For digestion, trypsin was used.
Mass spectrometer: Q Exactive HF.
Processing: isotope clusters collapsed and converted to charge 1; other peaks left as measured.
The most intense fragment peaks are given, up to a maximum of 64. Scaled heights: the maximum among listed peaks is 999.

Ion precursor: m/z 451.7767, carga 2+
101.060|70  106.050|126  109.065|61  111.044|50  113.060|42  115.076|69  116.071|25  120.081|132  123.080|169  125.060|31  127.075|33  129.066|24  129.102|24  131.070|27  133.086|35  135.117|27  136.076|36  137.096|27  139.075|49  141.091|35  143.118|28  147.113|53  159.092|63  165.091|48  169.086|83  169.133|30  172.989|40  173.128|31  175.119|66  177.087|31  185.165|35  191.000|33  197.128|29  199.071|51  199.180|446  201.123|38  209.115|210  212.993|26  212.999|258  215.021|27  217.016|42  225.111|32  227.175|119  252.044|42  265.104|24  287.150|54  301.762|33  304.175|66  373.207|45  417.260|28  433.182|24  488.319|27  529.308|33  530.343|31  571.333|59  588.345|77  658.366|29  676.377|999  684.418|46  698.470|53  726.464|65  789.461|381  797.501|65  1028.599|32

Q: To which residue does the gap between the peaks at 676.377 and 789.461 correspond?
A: A gap of 113.084 fits leucine or isoleucine (L/I), residue mass 113.084.

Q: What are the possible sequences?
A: {"ILFRPVAS": "99%"}

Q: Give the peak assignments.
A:
  106.050 y1
  177.087 y2
  373.207 y4
  529.308 y5
  676.377 y6
  789.461 y7
  227.175 b2
  530.343 b4
  726.464 b6
  797.501 b7
  658.366 y6-H2O
  199.180 a2
  698.470 a6
  169.133 int PV-CO
  197.128 int PV
  304.175 int FR
  417.260 int LFR
  120.081 F immonium

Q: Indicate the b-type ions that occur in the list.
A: b2, b4, b6 and b7.

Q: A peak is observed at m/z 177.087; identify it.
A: At m/z 177.087 the ion is y2, which denotes the last 2 residues (AS), charge 1+.